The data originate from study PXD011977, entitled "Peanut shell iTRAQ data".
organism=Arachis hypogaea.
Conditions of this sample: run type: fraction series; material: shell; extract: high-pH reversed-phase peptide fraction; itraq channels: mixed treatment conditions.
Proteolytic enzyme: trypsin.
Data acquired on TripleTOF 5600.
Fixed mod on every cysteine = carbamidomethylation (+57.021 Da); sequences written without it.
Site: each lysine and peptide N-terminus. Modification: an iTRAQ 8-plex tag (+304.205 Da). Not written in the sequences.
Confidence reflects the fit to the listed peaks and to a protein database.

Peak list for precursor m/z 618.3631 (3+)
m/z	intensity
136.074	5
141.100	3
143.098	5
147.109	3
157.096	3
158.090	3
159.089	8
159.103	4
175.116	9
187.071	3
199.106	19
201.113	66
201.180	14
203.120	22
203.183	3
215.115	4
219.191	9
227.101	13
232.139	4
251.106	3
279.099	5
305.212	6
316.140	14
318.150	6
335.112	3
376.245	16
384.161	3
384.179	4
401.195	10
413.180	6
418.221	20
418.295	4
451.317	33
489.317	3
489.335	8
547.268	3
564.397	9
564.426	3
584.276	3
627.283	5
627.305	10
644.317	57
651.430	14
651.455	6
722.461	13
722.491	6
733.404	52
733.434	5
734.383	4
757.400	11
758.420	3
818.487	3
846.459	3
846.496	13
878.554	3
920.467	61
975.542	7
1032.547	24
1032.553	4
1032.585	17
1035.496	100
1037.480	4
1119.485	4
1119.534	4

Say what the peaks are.
733.404 b4; 451.317 y1; 376.245 b1; 651.430 y3; 846.496 b5; 722.461 y4; 564.397 y2; 489.335 b2; 975.542 b6; 305.212 intact tag; 1032.553 b7; 818.487 a5; 878.554 y6

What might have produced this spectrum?
ALEDIEGVASLK (secure)

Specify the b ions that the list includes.
b1, b2, b4, b5, b6 and b7.

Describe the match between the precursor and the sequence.
Compared with the calculated m/z (618.3662), the error amounts to -5.0 ppm.

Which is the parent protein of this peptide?
Uncharacterized protein (Ahy_A05g022469, A0A445D0U1), residues 120 to 131.